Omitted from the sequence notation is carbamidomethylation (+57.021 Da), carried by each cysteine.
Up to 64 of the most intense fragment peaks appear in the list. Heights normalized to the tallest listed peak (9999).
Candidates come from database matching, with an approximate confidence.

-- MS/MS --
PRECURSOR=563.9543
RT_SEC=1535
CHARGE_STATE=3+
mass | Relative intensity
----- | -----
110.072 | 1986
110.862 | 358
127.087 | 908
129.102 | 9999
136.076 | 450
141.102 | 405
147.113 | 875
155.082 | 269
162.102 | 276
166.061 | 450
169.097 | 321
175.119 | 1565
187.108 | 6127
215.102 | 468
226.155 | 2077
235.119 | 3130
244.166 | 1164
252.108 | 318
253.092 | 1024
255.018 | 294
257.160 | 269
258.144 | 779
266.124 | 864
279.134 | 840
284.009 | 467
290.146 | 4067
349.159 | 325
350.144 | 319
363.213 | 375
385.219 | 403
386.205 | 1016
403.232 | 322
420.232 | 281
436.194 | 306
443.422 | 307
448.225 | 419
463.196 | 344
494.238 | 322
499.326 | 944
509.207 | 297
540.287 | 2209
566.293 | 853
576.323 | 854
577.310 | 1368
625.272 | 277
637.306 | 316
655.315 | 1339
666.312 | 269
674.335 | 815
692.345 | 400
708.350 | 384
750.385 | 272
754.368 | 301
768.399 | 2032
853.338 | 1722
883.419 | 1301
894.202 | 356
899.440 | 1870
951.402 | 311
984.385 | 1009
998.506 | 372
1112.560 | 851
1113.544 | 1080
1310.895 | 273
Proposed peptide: DVKPHN(+0.98)VMIDHQQK (confidence 70%) or DVKPHNVMIDHQQK via the M+1 peak (confidence 20%)
Source protein: Casein kinase II subunit alpha' (CSNK2A2, P19784)
Protein positions: 157-170
Measured neutral mass: 1688.841 Da
Identified fragments for the first candidate: [(147.113, "y1"), (403.232, "y3"), (540.287, "y4"), (655.315, "y5"), (768.399, "y6"), (899.440, "y7"), (998.506, "y8"), (1113.544, "y9"), (674.335, "y11++"), (215.102, "b2"), (577.310, "b5"), (692.345, "b6"), (708.350, "b12++"), (129.102, "y1-H2O"), (257.160, "y2-H2O"), (258.144, "y2-NH3"), (385.219, "y3-H2O"), (386.205, "y3-NH3"), (637.306, "y5-H2O"), (750.385, "y6-H2O"), (187.108, "a2"), (350.144, "int. PHN(+0.98)"), (363.213, "int. KPH"), (494.238, "int. IDHQ"), (110.072, "imm(H)")]

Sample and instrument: Origin (species): Homo sapiens. Protein digestion was performed with trypsin. MS/MS fragmentation: HCD.